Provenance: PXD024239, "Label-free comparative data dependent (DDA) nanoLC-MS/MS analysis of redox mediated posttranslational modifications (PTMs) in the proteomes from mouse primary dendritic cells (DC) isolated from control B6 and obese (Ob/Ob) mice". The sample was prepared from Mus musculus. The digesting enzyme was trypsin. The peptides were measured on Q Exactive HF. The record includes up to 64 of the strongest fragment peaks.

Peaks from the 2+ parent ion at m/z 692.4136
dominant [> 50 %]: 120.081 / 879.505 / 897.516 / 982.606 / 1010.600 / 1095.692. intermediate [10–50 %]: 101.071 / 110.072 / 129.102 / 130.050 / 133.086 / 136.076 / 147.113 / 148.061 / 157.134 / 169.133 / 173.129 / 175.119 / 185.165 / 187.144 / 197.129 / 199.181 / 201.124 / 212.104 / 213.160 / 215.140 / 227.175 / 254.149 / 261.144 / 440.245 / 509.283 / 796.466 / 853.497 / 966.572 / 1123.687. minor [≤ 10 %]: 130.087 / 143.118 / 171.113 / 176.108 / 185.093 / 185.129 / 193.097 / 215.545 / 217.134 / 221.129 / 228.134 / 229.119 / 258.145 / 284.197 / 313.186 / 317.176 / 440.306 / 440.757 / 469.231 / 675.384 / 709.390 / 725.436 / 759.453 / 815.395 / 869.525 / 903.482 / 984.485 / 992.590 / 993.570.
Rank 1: GLLRPSTATLLLE, 0.99
Mods: none
Chemical formula: C62H110N16O19
Calculated monoisotopic mass: 1382.8133 Da
Mass error: -0.5 ppm
Bond coverage: 8 of 12
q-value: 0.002
Taxon: Mus musculus
Cleavage: one end was not made by the enzyme
Peaks accounted for: 130.050 (y1-H2O); 143.118 (a2); 148.061 (y1); 171.113 (b2); 261.144 (y2); 284.197 (b3); 725.436 (b7); 796.466 (b8); 869.525 (a9); 879.505 (b9-H2O); 897.516 (b9); 982.606 (a10); 992.590 (b10-H2O); 993.570 (b10-NH3); 1010.600 (b10); 1095.692 (a11); 1123.687 (b11)